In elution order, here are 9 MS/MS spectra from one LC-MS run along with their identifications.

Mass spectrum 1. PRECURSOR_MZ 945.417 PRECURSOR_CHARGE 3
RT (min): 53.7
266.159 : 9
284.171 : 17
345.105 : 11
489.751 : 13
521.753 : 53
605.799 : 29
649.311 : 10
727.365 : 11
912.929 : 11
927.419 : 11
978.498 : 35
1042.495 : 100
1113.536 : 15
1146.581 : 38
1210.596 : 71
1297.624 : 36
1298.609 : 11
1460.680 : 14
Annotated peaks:
* 284.171 = y2 +HK
* 727.365 = y6
* 1042.495 = y9 +PAM(ox)
* 521.753 = y9^2
* 1113.536 = y10 +A
* 1210.596 = y11 +P
* 605.799 = y11^2
* 1297.624 = y12 +S
* 649.311 = y12^2
* 1460.680 = y13 +Y
* 266.159 = y2-H2O
* 927.419 = y8-H2O
* 978.498 = y9-CH4SO
* 489.751 = y9-CH4SO^2
* 345.105 = internal GDGD
What it could be:
  AVGDGDTGPNTGGM(ox)GAYSPAPAM(ox)NDTIHK 90%
From protein: phosphoribosylamine--glycine ligase (CHLRE_18g749497v5, A0A2K3CNK2)
Residues: 249-277

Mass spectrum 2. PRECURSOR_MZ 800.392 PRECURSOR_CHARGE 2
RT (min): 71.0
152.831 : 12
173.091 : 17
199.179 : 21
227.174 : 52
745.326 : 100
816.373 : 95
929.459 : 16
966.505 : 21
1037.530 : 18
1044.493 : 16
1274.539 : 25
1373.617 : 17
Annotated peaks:
* 745.326 = y11
* 816.373 = y12 +A
* 929.459 = y13 +L
* 1044.493 = y14 +D
* 1274.539 = y16 +DD
* 1373.617 = y17 +V
* 227.174 = b2 +LL
* 199.179 = a2
What it could be:
  LLVDDDLAGGGGGGGGGGR 90%
From protein: Transcription initiation factor IIF subunit alpha (CHLRE_06g288350v5, A0A2K3DQ55)
Residues: 237-255

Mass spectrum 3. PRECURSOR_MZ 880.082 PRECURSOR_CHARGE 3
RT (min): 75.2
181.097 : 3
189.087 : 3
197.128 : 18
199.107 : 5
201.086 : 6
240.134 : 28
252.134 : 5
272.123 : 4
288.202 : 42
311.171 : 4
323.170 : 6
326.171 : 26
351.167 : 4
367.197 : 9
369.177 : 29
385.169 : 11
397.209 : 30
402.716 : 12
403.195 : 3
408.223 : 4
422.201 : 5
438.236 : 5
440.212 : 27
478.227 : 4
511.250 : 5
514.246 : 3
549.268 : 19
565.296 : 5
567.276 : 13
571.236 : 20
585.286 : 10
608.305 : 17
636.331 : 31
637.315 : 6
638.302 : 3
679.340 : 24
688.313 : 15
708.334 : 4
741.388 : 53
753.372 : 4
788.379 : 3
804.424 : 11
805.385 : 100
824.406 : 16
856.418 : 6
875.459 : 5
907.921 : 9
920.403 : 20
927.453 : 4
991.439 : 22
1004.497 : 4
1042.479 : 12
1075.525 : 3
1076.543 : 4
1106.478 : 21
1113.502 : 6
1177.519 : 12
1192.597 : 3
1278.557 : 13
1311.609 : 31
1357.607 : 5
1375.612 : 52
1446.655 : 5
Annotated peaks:
* 288.202 = y2 +IR
* 708.334 = y6
* 805.385 = y7 +P
* 403.195 = y7^2
* 920.403 = y8 +D
* 991.439 = y9 +A
* 1106.478 = y10 +D
* 1177.519 = y11 +A
* 1278.557 = y12 +T
* 1375.612 = y13 +P
* 688.313 = y13^2
* 1446.655 = y14 +A
* 907.921 = y18^2
* 189.087 = b2 +ST
* 514.246 = b5 +PVE
* 585.286 = b6 +A
* 753.372 = b8 +PA
* 824.406 = b9 +A
* 1192.597 = b13
* 741.388 = y7-CH4SO
* 856.418 = y8-CH4SO
* 927.453 = y9-CH4SO
* 1042.479 = y10-CH4SO
* 1311.609 = y13-CH4SO
* 1357.607 = y13-H2O
* 367.197 = b4-H2O
* 567.276 = b6-H2O
* 181.097 = internal TP-H2O
* 197.128 = internal PV
* 199.107 = internal TP
* 201.086 = internal EA
* 240.134 = internal APA
* 272.123 = internal AAE
* 311.171 = internal APAA
* 326.171 = internal PVE
* 369.177 = internal EAPA
* 385.169 = internal PTAD
* 397.209 = internal PVEA
* 408.223 = internal PAAPA
* 440.212 = internal PAAEA
* 565.296 = internal PVEAPA
* 571.236 = internal PTADAD
What it could be:
  STPVEAPAAPAAEAPTADADPASM(ox)DIR 99%
From protein: tRNA-binding domain-containing protein (CHLRE_01g046652v5, A0A2K3E7P6)
Residues: 65-91

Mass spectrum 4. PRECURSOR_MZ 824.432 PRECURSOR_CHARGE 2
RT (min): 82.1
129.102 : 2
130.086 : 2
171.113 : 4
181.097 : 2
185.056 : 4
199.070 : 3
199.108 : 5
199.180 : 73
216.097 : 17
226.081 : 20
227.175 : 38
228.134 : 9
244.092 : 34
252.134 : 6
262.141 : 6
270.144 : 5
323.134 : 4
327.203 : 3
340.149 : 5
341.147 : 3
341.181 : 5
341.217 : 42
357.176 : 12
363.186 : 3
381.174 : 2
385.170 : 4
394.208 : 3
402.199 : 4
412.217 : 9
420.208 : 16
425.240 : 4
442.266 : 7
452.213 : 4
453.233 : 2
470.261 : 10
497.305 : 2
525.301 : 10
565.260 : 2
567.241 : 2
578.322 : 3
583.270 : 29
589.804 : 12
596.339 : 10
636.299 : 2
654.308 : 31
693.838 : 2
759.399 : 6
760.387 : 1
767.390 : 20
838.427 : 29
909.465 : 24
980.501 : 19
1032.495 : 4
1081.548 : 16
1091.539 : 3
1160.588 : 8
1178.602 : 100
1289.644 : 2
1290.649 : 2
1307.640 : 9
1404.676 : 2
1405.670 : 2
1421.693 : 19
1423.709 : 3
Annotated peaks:
* 262.141 = y2 +DK
* 363.186 = y3 +T
* 420.208 = y4 +G
* 583.270 = y5 +Y
* 654.308 = y6 +A
* 767.390 = y7 +L
* 838.427 = y8 +A
* 909.465 = y9 +A
* 980.501 = y10 +A
* 1081.548 = y11 +T
* 1178.602 = y12 +P
* 589.804 = y12^2
* 1307.640 = y13 +E
* 1421.693 = y14 +N
* 227.175 = b2 +II
* 341.217 = b3 +N
* 470.261 = b4 +E
* 129.102 = y1-H2O
* 130.086 = y1-NH3
* 402.199 = y4-H2O
* 565.260 = y5-H2O
* 636.299 = y6-H2O
* 1160.588 = y12-H2O
* 1289.644 = y13-H2O
* 453.233 = b4-NH3
* 199.180 = a2
* 442.266 = a4
* 171.113 = internal PT-CO
* 181.097 = internal PT-H2O
* 199.108 = internal PT
* 216.097 = internal NE-CO
* 226.081 = internal NE-H2O
* 228.134 = internal IN
* 244.092 = internal NE
* 252.134 = internal PTA-H2O
* 270.144 = internal PTA
* 323.134 = internal NEP-H2O
* 327.203 = internal AAAL
* 341.147 = internal NEP
* 341.181 = internal PTAA
* 357.176 = internal INE
* 412.217 = internal PTAAA
* 525.301 = internal PTAAAL
* 1290.649 = y13-H2O+i
What it could be:
  IINEPTAAALAYGTDK 99%
From protein: Uncharacterized protein (CHLRE_09g393200v5, A0A2K3DDD4)
Residues: 206-221

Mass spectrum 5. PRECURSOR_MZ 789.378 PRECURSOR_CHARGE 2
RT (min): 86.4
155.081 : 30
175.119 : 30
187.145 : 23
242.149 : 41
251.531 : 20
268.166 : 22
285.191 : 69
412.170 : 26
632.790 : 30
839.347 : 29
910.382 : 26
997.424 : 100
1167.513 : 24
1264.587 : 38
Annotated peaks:
* 175.119 = y1 +R
* 839.347 = y7
* 910.382 = y8 +A
* 997.424 = y9 +S
* 1167.513 = y11 +GL
* 1264.587 = y12 +P
* 632.790 = y12^2
* 155.081 = internal PG
* 268.166 = internal LPG
What it could be:
  EALPGLSAAEDDYAR 90%
From protein: Uncharacterized protein (CHLRE_01g017650v5, A0A2K3E5X9)
Residues: 57-71

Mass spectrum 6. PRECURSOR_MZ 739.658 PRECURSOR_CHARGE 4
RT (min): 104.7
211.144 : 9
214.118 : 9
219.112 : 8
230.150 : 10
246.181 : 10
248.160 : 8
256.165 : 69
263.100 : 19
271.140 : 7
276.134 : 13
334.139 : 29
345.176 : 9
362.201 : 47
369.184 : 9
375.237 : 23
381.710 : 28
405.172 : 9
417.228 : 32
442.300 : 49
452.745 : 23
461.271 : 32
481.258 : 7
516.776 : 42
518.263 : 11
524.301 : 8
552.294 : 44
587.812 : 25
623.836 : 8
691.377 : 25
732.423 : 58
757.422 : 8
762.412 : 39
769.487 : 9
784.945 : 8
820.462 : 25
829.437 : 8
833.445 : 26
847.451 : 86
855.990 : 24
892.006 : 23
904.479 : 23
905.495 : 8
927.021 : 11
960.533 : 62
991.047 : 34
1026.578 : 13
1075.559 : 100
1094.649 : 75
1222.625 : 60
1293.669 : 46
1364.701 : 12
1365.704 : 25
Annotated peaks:
* 246.181 = y2 +VK
* 442.300 = y4 +PV
* 769.487 = y7 +VVE
* 1094.649 = y10 +PLD
* 784.945 = y15^2
* 820.462 = y16^2 +A
* 855.990 = y17^2 +A
* 927.021 = y19^2 +AA
* 991.047 = y21^2 +GA
* 1026.578 = y22^2 +A
* 691.377 = b7
* 762.412 = b8 +A
* 381.710 = b8^2
* 833.445 = b9 +A
* 417.228 = b9^2
* 904.479 = b10 +A
* 452.745 = b10^2
* 516.776 = b12^2 +AG
* 552.294 = b13^2 +A
* 587.812 = b14^2 +A
* 732.423 = y14-H2O^2
* 211.144 = internal PL
* 214.118 = internal AAA
* 230.150 = internal TK
* 271.140 = internal AAAG
What it could be:
  KPEPAPAAAAAGAAAAASSATKPLDVVEPVVK 90%
From protein: Protein TIC 40, chloroplastic (CHLRE_12g508000v5, A0A2K3D2S0)
Residues: 184-215
Probably co-isolated: IAAFDLDGTLVNTK (2+, m/z 739.40): y2 248.160, b3 256.165, y3 362.201, y4 461.271, b5 518.263, y8 847.451, y9 960.533, y10 1075.559, y11 1222.625, y12 1293.669, y13 1364.701

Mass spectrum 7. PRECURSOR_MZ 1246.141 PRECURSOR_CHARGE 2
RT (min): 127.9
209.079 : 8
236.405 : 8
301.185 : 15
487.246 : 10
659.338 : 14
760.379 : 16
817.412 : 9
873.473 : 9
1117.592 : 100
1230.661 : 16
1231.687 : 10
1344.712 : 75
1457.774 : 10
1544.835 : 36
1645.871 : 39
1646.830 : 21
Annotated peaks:
* 301.185 = y3 +GPK
* 487.246 = y5 +AD
* 659.338 = y7 +AT
* 760.379 = y8 +T
* 873.473 = y9 +I
* 1117.592 = y11 +PF
* 1230.661 = y12 +L
* 1344.712 = y13 +N
* 1457.774 = y14 +I
* 1544.835 = y15 +S
* 1645.871 = y16 +T
What it could be:
  IELSGM(ox)AQTSINLPFITATADGPK 90%

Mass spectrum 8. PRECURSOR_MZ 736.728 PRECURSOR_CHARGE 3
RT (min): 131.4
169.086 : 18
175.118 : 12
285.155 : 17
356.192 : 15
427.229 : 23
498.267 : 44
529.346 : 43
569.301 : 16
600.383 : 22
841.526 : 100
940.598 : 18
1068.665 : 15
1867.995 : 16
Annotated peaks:
* 175.118 = y1 +R
* 529.346 = y5
* 600.383 = y6 +A
* 841.526 = y9 +GAL
* 940.598 = y10 +V
* 1068.665 = y12 +GA
* 285.155 = b4
* 356.192 = b5 +A
* 427.229 = b6 +A
* 498.267 = b7 +A
* 569.301 = b8 +A
What it could be:
  AAAAAAAAAGEEGGAGAVGALAGLLAR 90%
From protein: Signal recognition particle subunit SRP72 (CHLRE_03g182500v5, A8JH66)
Residues: 313-339

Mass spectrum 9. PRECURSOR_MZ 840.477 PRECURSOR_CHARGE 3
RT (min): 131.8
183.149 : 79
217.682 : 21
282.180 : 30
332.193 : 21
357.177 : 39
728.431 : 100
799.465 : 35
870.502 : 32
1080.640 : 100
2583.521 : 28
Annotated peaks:
* 332.193 = y3 +NAK
* 728.431 = y7
* 799.465 = y8 +A
* 870.502 = y9 +A
* 1080.640 = y11 +PL
* 357.177 = b3 +QDI
* 282.180 = internal PLA
What it could be:
  QDILGFVDKPLAAAPLAAPSIVNAK 90%
From protein: Uncharacterized protein (CHLRE_06g295450v5, A8IPI7)
Residues: 385-409

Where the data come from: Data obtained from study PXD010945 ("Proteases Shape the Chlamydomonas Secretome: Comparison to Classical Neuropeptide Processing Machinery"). This one is from Chlamydomonas reinhardtii. The sample: material: soluble secretome of mating gametes; extract: SDS-PAGE gel slice, tryptic digest. Proteins were subjected to digestion with trypsin. Run on Orbitrap Fusion.